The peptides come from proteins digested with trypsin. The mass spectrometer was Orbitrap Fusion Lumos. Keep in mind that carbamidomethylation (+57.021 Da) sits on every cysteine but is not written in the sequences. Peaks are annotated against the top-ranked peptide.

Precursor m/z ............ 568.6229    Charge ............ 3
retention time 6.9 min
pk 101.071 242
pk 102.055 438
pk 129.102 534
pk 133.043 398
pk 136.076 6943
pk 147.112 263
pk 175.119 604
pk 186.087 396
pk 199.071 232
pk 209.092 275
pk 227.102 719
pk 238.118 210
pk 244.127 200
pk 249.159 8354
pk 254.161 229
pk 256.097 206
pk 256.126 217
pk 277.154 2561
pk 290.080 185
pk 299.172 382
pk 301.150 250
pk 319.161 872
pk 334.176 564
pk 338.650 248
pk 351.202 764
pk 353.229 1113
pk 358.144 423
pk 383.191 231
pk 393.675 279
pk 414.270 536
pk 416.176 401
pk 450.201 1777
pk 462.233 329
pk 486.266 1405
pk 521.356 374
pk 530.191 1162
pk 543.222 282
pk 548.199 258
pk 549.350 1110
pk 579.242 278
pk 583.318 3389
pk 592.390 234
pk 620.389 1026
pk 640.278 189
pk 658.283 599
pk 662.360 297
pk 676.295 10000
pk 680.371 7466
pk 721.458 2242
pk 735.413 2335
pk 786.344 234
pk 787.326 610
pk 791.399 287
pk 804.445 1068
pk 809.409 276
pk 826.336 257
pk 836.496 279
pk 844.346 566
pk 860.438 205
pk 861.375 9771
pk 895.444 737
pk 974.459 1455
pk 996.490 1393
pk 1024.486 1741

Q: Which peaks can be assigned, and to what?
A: y1 (175.119), y4 (486.266), y5 (583.318), y6 (680.371), y7 (809.409), b2 (254.161), b3 (353.229), b5 (549.350), b6 (620.389), b7 (735.413), b8 (895.444), b9 (1024.486), y6-H2O (662.360), y7-H2O (791.399), a5 (521.356), a6 (592.390), a9 (996.490), internal PVAD (383.191), internal PVADC (543.222), immonium E (102.055), immonium C(cam) (133.043)

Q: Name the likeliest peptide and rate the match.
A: RPVPVADCEPPPVDR, probability 0.99
Apparently also in the isolation window: YLGQPEMGDK, charge 2, m/z 569.27; its peaks: y1 (147.112), b2 (277.154), y3 (319.161), b3 (334.176), y4 (450.201), b4 (462.233), y5 (579.242), y6 (676.295), y8 (861.375), y9 (974.459)